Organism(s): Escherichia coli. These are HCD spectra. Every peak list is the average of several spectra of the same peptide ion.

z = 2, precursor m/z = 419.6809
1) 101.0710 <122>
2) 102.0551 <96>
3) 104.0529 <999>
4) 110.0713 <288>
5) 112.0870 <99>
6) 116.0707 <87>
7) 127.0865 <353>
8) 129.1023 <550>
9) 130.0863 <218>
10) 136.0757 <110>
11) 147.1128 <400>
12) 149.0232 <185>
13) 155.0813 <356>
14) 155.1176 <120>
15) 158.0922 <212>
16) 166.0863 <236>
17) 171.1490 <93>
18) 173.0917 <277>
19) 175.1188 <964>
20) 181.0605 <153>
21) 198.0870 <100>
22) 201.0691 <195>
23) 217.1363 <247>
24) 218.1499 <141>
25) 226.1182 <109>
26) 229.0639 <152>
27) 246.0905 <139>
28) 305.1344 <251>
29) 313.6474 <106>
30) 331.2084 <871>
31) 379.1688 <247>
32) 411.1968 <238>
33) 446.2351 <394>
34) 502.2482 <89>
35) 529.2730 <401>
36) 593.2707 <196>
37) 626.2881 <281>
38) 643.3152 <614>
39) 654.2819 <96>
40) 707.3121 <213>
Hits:
* MNM[Oxidation]DGVR [firm, 99%]
Chemical formula: C31H55N11O12S2; Calculated monoisotopic mass: 837.3473 Da; Protein: Pyruvate dehydrogenase E1 component (aceE, P0AFG8); Taxon: Escherichia coli; Residues the ladder does not order: G5-V6
Peak annotations:
104.05 imm. M
112.09 imm. R-NH3
158.09 y1-NH3+
175.12 y1+
229.06 b2-NH3+
246.09 b2+
331.21 y3+
446.24 y4+
529.27 y5-CH4SO+
593.27 y5+
643.32 y6-CH4SO+
707.31 y6+